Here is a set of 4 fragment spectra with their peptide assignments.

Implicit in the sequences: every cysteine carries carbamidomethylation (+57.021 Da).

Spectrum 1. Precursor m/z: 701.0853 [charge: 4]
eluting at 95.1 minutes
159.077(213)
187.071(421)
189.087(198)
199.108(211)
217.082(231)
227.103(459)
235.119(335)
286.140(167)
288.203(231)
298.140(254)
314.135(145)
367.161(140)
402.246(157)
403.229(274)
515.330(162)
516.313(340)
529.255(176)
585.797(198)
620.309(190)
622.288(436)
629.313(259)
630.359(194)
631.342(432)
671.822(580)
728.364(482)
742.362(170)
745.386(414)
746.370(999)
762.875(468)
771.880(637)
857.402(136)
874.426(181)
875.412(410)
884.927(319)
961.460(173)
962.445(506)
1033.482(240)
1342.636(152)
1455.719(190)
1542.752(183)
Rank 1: DAVPHPRFYCVLSPEASEDDLN[Deamidated]RL
Assignment confidence: high, 90%
Interpreted peaks:
  288.203 y2
  403.229 y3
  516.313 y4
  631.342 y5
  746.370 y6
  875.412 y7
  962.445 y8
  1033.482 y9
  187.071 b2
  286.140 b3
  622.288 b10++
  1342.636 b11
  671.822 b11++
  1455.719 b12
  728.364 b12++
  1542.752 b13
  771.880 b13++
  884.927 b15++
  857.402 y7-H2O
  762.875 b13-H2O++
  159.077 a2
  189.087 int(SE-CO)
  199.108 int(PE-CO)
  217.082 int(SE)
  227.103 int(PE)
  235.119 int(PH)
  298.140 int(PEA)
  314.135 int(SPE)

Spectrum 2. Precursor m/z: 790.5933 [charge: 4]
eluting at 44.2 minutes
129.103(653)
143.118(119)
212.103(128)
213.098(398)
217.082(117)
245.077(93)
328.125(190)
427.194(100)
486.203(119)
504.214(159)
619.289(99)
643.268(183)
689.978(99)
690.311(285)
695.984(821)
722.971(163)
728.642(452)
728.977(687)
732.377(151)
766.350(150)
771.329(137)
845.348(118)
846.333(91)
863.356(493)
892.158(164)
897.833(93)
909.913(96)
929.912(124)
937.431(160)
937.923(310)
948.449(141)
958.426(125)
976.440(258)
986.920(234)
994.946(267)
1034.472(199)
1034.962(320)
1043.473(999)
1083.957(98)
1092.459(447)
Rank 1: DEKMQSSGIPNGGHIRQES[Phospho]QEQSEVDHG
Assignment confidence: high, 85%
Interpreted peaks:
  213.098 y2
  328.125 y3
  427.194 y4
  643.268 y6
  771.329 y7
  986.920 y17++
  1092.459 y19++
  728.642 y19+++
  245.077 b2
  504.214 b4
  863.356 b8
  976.440 b9
  937.923 y17-H3PO4++
  994.946 y18-H3PO4++
  1043.473 y19-H3PO4++
  486.203 b4-H2O
  845.348 b8-H2O
  846.333 b8-NH3
  958.426 b9-H2O
  217.082 a2
  948.449 a9
  212.103 int(PN)
  728.977 y19+++ isotope

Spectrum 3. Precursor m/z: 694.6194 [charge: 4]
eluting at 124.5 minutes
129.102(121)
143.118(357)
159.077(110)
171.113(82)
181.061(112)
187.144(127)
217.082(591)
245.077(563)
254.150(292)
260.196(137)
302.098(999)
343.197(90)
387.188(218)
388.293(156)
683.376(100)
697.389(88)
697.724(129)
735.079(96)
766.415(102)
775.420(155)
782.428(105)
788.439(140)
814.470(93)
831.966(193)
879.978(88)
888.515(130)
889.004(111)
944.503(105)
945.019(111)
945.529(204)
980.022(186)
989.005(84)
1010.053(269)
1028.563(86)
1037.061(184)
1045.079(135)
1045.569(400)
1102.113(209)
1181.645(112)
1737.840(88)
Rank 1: DEGIGTLAENLLEALREHPDVN[Deamidated]KKI
Assignment confidence: high, 95%
Interpreted peaks:
  260.196 y2
  388.293 y3
  814.470 y7
  775.420 y13++
  831.966 y14++
  888.515 y15++
  945.529 y16++
  1010.053 y17++
  1045.569 y18++
  697.389 y18+++
  1102.113 y19++
  735.079 y19+++
  245.077 b2
  302.098 b3
  766.415 y13-H2O++
  1037.061 y18-NH3++
  217.082 a2
  143.118 int(GI-CO)
  159.077 int(GT)
  171.113 int(GI)
  343.197 int(VN[Deamidated]K)
  683.376 int(PDVN[Deamidated]KK)
  697.724 y18+++ isotope

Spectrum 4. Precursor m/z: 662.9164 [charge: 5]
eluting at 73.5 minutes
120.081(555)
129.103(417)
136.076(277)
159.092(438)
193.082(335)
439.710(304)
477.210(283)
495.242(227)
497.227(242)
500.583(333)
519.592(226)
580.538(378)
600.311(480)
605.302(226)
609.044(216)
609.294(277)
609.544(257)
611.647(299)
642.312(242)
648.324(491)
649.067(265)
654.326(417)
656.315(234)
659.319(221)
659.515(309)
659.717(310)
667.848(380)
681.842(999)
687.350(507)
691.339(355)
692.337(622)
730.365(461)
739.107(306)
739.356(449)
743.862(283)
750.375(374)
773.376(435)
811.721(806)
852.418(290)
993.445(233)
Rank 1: DSNSRRATTPLYHGFKEVEEN[Deamidated]WSKHFSS
Assignment confidence: high, 95%
Interpreted peaks:
  193.082 y2
  477.210 y4
  605.302 y5
  692.337 y6
  439.710 y7++
  993.445 y8
  497.227 y8++
  495.242 b9++
  600.311 b11++
  681.842 b12++
  750.375 b13++
  500.583 b13+++
  519.592 b14+++
  852.418 b15++
  654.326 b17+++
  687.350 b18+++
  730.365 b19+++
  773.376 b20+++
  811.721 b21+++
  659.319 p-H2O^5
  659.515 p-NH3^5
  120.081 immonium F
  136.076 immonium Y
  159.092 immonium W
  659.717 p-NH3^5 isotope

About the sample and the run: The protein sample was treated with Asp-N for digestion. The mass spectrometer used was Orbitrap Exploris 480, with HCD as the fragmentation method.